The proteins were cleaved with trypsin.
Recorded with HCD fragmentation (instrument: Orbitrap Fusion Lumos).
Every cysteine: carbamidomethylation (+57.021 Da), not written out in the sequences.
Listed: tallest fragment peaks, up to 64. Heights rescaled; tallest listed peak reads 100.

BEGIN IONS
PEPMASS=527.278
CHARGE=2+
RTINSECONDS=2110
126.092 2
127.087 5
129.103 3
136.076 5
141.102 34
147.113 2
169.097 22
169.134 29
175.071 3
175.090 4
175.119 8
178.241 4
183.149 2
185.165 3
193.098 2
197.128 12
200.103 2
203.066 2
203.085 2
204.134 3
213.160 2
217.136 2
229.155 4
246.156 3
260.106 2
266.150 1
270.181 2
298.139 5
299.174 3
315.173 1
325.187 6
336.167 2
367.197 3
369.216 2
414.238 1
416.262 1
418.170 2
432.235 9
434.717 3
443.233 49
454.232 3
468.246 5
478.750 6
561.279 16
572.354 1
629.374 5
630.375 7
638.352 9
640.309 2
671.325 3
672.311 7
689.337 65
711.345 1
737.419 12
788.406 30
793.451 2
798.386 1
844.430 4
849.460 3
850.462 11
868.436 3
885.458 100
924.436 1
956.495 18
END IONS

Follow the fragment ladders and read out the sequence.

The precursor at m/z 527.278, charge 2+, has a neutral mass of 1052.541 Da.

y series, C-terminal residue first, counted from water plus a proton (19.018):
y1 175.119: +156.101 = R
y2 246.156: +71.037 = A
y3 432.235: +186.079 = W
y4 561.279: +129.044 = E
y5 689.337: +128.058 = Q
y6 788.406: +99.069 = V
y7 885.458: +97.052 = P
y8 956.495: +71.037 = A
MH+ minus the last y ion: 97.05 = P

b ions read from the N-terminal end; the starting point is a proton (1.007):
b2 169.097: +168.090 = a mass that would fit A + P
b3 266.150: +97.053 = P

We match the spectrum to PAPVQEWAR, calculated mass 1052.540 Da.

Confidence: 0.99
Peak annotations: 885.458 = y7; 689.337 = y5; 443.233 = y7++; 141.102 = a2; 788.406 = y6; 169.134 = internal-PV-CO; 169.097 = b2; 956.495 = y8; 561.279 = y4; 197.128 = internal-PV; 432.235 = y3; 175.119 = y1; 672.311 = y5-NH3; 325.187 = internal-PVQ; 478.750 = y8++; 454.232 = internal-PVQE; 671.325 = y5-H2O; 434.717 = y7-NH3++; 246.156 = y2; 868.436 = y7-NH3; 336.167 = y5-H2O++; 640.309 = internal-PVQEW; 266.150 = b3; 711.345 = internal-PVQEWA